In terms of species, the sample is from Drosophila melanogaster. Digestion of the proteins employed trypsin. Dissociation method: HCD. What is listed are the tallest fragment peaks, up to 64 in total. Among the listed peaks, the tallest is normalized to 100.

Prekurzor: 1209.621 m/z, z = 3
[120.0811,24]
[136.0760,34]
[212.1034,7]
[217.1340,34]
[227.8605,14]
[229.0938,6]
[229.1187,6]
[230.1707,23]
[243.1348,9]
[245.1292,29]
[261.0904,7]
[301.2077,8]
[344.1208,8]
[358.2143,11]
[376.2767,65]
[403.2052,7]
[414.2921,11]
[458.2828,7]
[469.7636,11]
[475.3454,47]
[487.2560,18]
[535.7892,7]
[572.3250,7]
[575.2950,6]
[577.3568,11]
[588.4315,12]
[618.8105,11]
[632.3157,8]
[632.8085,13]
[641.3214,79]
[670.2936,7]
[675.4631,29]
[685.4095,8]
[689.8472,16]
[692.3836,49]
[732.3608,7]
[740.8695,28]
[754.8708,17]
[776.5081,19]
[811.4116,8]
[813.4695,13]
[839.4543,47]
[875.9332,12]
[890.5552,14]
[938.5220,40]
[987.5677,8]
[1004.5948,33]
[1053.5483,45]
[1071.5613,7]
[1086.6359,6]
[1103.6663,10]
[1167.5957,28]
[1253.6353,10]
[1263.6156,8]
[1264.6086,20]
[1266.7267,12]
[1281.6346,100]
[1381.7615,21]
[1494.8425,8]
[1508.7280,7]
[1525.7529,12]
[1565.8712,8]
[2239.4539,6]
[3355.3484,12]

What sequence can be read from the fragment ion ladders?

The precursor, m/z 1209.621 with charge state 3+, has neutral mass 3625.841 Da.

Reading the y ions from the C-terminus, with water plus a proton (19.018) as the start:
y1 376.2767: +357.2589 = K(+229.16)
y2 475.3454: +99.0687 = V
y3 588.4315: +113.0861 = L/I
y4 675.4631: +87.0316 = S
y5 776.5081: +101.0450 = T
y6 890.5552: +114.0471 = N
y7 1004.5948: +114.0396 = N
y8 1103.6663: +99.0715 = V
y9 1266.7267: +163.0604 = Y
y10 1381.7615: +115.0348 = D
y11 1494.8425: +113.0810 = L/I
y12 1565.8712: +71.0287 = A
MH+ exceeds the last y ion by 2060.98, corresponding to a gap, left open

b ions read from the N-terminal end; the starting point is a proton (1.007):
b1 301.2077: +300.2004 = A with the terminal +229.16
b2 414.2921: +113.0844 = L/I
b3 577.3568: +163.0647 = Y
b4 692.3836: +115.0268 = D
b5 839.4543: +147.0707 = F
b6 938.5220: +99.0677 = V
b7 1053.5483: +115.0263 = D
b8 1167.5957: +114.0474 = N
b9 1281.6346: +114.0389 = N
b11 1525.7529: +244.1183 = a gap that may be F + P, or L/I + M (this step gives no order)

Across the two ladders, b 1525.7529 to the complement of y 1565.8712: 536.23 = a gap, left open

These singly charged ions give only part of the sequence: [TMT6plex]-ALYDFVDNN[gap 244.1183][gap 536.23]ALDYVNNTSLVK[TMT6plex]. L = Leu or Ile.

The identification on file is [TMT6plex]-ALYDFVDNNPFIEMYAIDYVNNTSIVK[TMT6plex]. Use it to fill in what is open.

244.1183 Da is PF, whose residues add up to 244.121.
536.23 Da is IEMY, whose residues add up to 536.230.
The whole peptide comes to 3625.842 Da, against 3625.841 measured.

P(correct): 0.99
Annotated peaks: [(376.2767, "y1"), (475.3454, "y2"), (588.4315, "y3"), (675.4631, "y4"), (776.5081, "y5"), (890.5552, "y6"), (1004.5948, "y7"), (1103.6663, "y8"), (1266.7267, "y9"), (1381.7615, "y10"), (1494.8425, "y11"), (1565.8712, "y12"), (301.2077, "b1"), (414.2921, "b2"), (577.3568, "b3"), (692.3836, "b4"), (839.4543, "b5"), (938.5220, "b6"), (1053.5483, "b7"), (1167.5957, "b8"), (1281.6346, "b9"), (1525.7529, "b11"), (987.5677, "y7-NH3"), (1086.6359, "y8-NH3"), (1263.6156, "b9-H2O"), (1264.6086, "b9-NH3"), (1508.7280, "b11-NH3"), (1253.6353, "a9"), (212.1034, "NP internal"), (217.1340, "PF-CO internal"), (229.0938, "NN internal"), (229.1187, "ID internal"), (243.1348, "IE internal"), (245.1292, "PF internal"), (261.0904, "EM internal"), (344.1208, "DNN internal"), (358.2143, "PFI internal"), (487.2560, "PFIE internal"), (120.0811, "imm. F"), (136.0760, "imm. Y"), (230.1707, "tag ion")]